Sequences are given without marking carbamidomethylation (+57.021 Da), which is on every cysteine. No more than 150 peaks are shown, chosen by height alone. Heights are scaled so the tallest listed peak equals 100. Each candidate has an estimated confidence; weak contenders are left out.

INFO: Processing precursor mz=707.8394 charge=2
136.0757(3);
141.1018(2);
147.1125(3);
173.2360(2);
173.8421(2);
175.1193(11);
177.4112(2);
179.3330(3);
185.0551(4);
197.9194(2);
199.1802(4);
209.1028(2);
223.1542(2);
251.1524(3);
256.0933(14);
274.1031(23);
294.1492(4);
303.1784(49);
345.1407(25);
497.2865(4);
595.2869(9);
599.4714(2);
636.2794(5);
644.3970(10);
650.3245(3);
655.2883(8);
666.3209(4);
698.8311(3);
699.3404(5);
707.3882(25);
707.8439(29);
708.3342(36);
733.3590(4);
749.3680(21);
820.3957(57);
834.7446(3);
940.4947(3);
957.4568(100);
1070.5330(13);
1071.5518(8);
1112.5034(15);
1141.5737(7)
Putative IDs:
  DSAALHALW(diox)DQR (prob. 0.90)
PTMs: dioxidation on W9; Monoisotopic mass: 1413.6637 Da; Precursor error: +0.4 ppm; Matched intensity: 75%; Backbone bonds with an ion: 9 of 11; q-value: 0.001; Source protein: Spectrin alpha chain isoform X1 (LOC113494614, A0A7E5VKL6); Measured neutral mass: 1413.664 Da; Residues the ladder does not order: S2-A3, W9-D10
Annotated peaks: 175.1193 y1, 185.0551 b2-H2O, 209.1028 int HA, 223.1542 int LH-CO, 251.1524 int LH, 256.0933 b3-H2O, 274.1031 b3, 303.1784 y2, 345.1407 b4, 595.2869 b6, 636.2794 y4, 650.3245 y11^2+, 666.3209 b7, 698.8311 precursor-H2O^2+, 707.8439 precursor^2+, 749.3680 y5, 820.3957 y6, 957.4568 y7, 1070.5330 y8, 1112.5034 b10, 1141.5737 y9

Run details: The study's record names Spodoptera frugiperda and Trichoplusia ni. Protease: trypsin. Charge deconvolution was applied to those fragments whose charge was readable.